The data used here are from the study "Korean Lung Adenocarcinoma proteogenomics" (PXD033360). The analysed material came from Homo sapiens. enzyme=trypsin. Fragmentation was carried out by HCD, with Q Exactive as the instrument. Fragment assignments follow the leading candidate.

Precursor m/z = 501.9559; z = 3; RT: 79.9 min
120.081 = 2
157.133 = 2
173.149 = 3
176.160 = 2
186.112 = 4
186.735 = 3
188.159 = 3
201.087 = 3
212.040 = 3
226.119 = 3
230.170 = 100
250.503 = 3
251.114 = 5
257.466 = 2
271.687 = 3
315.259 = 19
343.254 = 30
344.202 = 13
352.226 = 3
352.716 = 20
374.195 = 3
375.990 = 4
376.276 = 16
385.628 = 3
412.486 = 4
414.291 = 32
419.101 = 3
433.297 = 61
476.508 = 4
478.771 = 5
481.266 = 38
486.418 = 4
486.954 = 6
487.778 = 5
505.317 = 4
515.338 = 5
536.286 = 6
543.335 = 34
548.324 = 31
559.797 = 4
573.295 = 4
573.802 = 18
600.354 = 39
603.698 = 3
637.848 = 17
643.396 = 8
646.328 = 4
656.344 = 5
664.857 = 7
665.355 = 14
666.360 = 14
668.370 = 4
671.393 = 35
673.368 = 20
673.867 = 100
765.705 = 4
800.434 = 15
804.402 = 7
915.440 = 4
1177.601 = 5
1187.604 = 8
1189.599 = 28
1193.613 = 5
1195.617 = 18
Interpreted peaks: y1 at 376.276, y2 at 433.297, y3 at 548.324, y4^2 at 352.716, y7^2 at 481.266, b1 at 343.254, b2 at 414.291, b3 at 543.335, b4 at 600.354, b5 at 671.393, b6 at 800.434, b7^2 at 478.771, b8^2 at 536.286, y4-NH3^2 at 344.202, a1 at 315.259, a3 at 515.338, a5 at 643.396, internal AE at 201.087, whole tag at 230.170
Putative IDs:
* (+229.16)-LAEGAERDGK(+229.16) | 99%
Modified residues: a TMT 6/10/11-plex tag on the N-terminus and a TMT 6/10/11-plex tag on K10; Formula: C58[13C]8H112N16[15N]2O21; Mass error: +0.0 ppm; Explained intensity: 58%; Backbone bonds with an ion: 9 of 9; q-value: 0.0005; Protein: Coatomer subunit beta' (COPB2, P35606); Protein positions: 715-724; Taxon: Homo sapiens; Observed mass: 1502.846 Da; Order not fixed by the main ion series: none